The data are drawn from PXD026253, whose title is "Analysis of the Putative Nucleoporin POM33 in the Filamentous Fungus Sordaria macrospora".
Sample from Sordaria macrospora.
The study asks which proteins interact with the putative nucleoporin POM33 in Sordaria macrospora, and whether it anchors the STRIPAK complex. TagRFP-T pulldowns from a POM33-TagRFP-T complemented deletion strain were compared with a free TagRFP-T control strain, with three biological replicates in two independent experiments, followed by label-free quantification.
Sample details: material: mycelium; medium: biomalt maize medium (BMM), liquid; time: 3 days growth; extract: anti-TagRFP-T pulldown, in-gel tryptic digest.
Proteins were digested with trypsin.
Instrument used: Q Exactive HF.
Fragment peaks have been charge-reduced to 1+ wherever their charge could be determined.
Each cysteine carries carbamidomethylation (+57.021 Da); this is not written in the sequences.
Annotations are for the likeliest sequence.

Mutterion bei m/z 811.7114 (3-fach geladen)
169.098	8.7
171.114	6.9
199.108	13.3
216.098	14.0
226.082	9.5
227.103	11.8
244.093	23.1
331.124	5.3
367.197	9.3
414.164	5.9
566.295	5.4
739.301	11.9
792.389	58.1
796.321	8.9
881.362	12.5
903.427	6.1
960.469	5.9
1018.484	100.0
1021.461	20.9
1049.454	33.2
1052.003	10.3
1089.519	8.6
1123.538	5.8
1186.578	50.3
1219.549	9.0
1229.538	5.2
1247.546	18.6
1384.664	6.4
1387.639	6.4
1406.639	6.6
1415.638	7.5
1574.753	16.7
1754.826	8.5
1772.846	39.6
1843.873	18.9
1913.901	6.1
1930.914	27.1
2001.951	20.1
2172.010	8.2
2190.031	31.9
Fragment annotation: none made
Candidates: unknown
Precursor neutral mass: 2432.112 Da